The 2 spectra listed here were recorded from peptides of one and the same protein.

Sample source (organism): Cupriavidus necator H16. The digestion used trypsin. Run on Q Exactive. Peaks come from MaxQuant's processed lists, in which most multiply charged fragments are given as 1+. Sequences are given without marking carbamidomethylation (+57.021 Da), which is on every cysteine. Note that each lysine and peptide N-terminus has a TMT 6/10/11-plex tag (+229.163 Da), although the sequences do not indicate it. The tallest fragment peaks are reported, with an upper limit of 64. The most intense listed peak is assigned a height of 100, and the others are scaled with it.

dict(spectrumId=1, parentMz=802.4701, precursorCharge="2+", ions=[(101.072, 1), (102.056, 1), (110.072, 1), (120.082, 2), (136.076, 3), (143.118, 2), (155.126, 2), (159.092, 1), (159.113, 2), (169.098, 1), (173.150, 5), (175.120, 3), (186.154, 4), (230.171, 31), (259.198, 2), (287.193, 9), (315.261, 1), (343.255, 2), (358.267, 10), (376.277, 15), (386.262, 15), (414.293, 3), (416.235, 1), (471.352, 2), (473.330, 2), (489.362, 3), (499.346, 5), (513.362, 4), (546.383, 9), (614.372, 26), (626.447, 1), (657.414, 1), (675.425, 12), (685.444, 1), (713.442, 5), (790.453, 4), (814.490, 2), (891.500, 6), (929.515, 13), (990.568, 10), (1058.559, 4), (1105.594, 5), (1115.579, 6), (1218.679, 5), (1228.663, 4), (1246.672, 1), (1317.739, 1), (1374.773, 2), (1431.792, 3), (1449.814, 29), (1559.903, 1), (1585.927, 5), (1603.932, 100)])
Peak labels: 102.056 is Imm-E; 230.171 is cleaved tag; 259.198 is a1; 287.193 is b1; 358.267 is a2; 376.277 is y1; 386.262 is b2; 471.352 is a3; 489.362 is y2; 499.346 is b3; 546.383 is y3; 614.372 is b4; 657.414 is y4-H2O; 675.425 is y4; 685.444 is a5; 713.442 is b5; 790.453 is y5; 814.490 is b6; 891.500 is y6; 929.515 is b7; 990.568 is y7; 1058.559 is b8; 1105.594 is y8; 1115.579 is b9; 1218.679 is y9; 1228.663 is b10; 1317.739 is y10; 1603.932 is parent
Putative peptide: GVIDVTDEGLK [0.99]

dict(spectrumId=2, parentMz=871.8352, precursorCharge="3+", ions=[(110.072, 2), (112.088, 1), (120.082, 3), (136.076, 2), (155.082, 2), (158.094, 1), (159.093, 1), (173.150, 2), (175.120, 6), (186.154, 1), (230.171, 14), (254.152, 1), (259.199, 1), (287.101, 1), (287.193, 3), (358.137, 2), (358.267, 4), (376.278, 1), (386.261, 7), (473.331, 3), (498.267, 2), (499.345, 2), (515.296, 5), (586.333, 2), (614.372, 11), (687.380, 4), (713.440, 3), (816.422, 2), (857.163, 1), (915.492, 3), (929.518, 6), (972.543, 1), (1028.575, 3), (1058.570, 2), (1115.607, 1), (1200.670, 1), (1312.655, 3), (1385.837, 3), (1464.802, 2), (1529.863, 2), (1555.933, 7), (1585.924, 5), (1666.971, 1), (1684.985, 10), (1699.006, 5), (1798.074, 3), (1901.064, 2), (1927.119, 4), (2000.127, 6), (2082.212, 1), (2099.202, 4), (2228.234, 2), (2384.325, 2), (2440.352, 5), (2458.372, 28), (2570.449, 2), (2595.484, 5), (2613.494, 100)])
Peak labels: 112.088 is Imm-R-NH3; 158.094 is y1-NH3; 175.120 is y1; 230.171 is cleaved tag; 254.152 is internal PGV; 259.199 is a1; 287.193 is b1; 358.267 is a2; 386.261 is b2; 498.267 is y5-NH3; 499.345 is b3; 515.296 is y5; 586.333 is y6; 614.372 is b4; 687.380 is y7; 713.440 is b5; 816.422 is y8; 915.492 is y9; 929.518 is b7; 1028.575 is y10; 1058.570 is b8; 1385.837 is y11; 1555.933 is y13; 1585.924 is b11; 1666.971 is y14-H2O; 1684.985 is y14; 1699.006 is b12; 1798.074 is b13; 1901.064 is y16; 1927.119 is b14; 2000.127 is y17; 2099.202 is b16; 2228.234 is y19; 2613.494 is parent
Putative peptide: GVIDVTDEGLKLVETAPGVSR [0.99]

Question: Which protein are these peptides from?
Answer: CoA transferase subunit B (H16_A1332, Q0KBZ9).

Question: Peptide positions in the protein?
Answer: GVIDVTDEGLK (180-190), GVIDVTDEGLKLVETAPGVSR (180-200).

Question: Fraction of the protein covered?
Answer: Residues covered: 21; residues in the protein: 212; coverage: 10%.